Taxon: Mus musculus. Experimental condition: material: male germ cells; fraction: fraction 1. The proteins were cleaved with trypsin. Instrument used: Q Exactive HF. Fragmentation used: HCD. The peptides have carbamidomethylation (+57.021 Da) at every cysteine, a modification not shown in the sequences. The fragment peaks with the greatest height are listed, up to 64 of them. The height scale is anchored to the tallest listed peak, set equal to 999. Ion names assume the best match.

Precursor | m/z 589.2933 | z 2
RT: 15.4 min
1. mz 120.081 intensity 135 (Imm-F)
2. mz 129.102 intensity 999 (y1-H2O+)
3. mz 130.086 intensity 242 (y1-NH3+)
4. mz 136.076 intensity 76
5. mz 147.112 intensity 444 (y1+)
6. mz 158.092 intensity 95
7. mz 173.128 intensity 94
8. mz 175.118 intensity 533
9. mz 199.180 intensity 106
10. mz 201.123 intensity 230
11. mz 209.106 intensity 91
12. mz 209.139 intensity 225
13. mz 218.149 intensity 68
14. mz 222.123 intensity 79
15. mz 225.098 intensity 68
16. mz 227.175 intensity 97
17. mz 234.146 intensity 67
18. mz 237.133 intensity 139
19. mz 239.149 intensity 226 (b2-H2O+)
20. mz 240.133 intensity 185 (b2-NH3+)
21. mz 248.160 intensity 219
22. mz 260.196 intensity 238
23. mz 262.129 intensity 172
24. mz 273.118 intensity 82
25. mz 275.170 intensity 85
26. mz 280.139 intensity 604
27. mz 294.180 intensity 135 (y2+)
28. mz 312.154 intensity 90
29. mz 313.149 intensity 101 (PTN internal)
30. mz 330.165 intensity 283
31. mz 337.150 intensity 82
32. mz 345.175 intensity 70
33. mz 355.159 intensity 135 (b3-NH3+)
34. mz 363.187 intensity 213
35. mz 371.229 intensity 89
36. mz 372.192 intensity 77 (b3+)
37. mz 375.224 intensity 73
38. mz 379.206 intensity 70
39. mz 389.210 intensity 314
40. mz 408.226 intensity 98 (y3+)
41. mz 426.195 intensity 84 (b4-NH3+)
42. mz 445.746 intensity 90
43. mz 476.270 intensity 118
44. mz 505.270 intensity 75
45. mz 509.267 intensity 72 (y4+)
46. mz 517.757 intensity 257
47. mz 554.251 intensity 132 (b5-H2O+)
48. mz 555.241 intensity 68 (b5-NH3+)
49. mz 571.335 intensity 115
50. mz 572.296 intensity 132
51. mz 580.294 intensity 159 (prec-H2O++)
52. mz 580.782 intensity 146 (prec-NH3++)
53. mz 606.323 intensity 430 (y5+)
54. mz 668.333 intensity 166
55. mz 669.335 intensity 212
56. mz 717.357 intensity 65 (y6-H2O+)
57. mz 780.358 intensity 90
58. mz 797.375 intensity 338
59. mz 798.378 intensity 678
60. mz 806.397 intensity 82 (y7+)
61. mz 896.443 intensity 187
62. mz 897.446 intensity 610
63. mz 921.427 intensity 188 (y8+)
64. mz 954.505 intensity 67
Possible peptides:
#1 QKDAEPTNFK, secure, 99%
Elemental formula: C51H80N14O18; Calculated monoisotopic mass: 1176.5775 Da; Precursor mass error: -4.6 ppm; Bond coverage: 7 of 9; Protein: Condensin complex subunit 2 (Ncaph, Q8C156); Protein positions: 138-147; Precursor neutral mass: 1176.572 Da; Order taken from the database: Q1-K2, A4-E5